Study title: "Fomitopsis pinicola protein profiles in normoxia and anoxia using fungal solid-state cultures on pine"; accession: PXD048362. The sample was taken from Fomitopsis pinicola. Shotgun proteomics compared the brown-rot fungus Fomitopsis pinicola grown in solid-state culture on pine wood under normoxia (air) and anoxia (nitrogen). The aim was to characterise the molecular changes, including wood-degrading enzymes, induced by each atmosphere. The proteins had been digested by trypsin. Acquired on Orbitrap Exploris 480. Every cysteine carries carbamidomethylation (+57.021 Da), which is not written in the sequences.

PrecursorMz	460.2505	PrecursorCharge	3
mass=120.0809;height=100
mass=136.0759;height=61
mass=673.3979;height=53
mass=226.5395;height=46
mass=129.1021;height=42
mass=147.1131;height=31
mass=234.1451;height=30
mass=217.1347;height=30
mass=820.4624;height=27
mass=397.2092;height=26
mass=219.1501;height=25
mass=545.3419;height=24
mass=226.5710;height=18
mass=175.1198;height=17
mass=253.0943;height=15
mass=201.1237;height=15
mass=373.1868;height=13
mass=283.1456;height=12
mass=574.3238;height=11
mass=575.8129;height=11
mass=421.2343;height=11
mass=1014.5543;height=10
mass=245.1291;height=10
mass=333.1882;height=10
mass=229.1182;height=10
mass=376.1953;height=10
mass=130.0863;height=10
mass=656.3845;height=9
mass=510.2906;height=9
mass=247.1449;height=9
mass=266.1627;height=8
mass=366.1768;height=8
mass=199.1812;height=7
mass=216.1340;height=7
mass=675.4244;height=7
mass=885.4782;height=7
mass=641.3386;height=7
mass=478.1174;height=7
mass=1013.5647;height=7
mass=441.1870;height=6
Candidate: LDHKFDLLYSK
Conf.: confident
PTMs: none | Explained intensity: 52% | Precursor neutral mass: 1377.730 Da
Assigned peaks:
147.11 y1
234.15 y2
397.21 y3
510.29 y4
885.48 y7
1013.56 y8
575.81 y9++
229.12 b2
366.18 b3
641.34 b5
129.10 y1-H2O
130.09 y1-NH3
216.13 y2-H2O
201.12 a2
253.09 internal DH
266.16 internal HK
120.08 imm F
136.08 imm Y